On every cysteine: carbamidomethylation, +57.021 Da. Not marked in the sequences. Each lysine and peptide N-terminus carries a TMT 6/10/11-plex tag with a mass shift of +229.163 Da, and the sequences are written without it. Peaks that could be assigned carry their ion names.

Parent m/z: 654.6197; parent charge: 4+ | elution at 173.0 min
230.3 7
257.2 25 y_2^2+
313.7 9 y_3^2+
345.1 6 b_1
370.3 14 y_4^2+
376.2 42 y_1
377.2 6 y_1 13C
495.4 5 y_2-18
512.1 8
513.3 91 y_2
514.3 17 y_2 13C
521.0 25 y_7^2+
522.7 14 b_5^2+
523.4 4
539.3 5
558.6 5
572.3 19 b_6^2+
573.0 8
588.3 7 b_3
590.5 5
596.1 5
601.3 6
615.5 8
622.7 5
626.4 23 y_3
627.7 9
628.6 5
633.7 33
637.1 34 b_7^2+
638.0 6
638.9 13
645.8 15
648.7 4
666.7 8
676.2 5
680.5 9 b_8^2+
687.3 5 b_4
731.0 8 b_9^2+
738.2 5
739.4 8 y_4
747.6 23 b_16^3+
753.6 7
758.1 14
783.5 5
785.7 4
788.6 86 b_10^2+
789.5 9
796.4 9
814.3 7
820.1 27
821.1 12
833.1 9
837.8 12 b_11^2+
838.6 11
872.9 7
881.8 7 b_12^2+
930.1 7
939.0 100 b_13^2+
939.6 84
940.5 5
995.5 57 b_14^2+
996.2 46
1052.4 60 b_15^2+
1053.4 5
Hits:
1. DGWVKVESTDVSDLLHK, secure
Molecular formula: C109[13C]12H194N25[15N]3O35
Precursor mass error: -3.0 ppm
Intensity explained: 62%
Bond coverage: 15 of 16
Taxon: Rattus norvegicus
Observed mass: 2614.450 Da
Stretches of unproven order: G2-W3

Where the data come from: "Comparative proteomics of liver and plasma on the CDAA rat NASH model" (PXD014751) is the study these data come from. Species sampled: Rattus norvegicus. The sample: strain: Han Wistar (RjHan:WI); time: 12 weeks on diet; diet: CDAA and CSAA animals mixed in one TMT plex. Protein cleavage by trypsin. Measured on Orbitrap Fusion Lumos (CID). Fragment masses are of low resolution, good to about 0.5 m/z.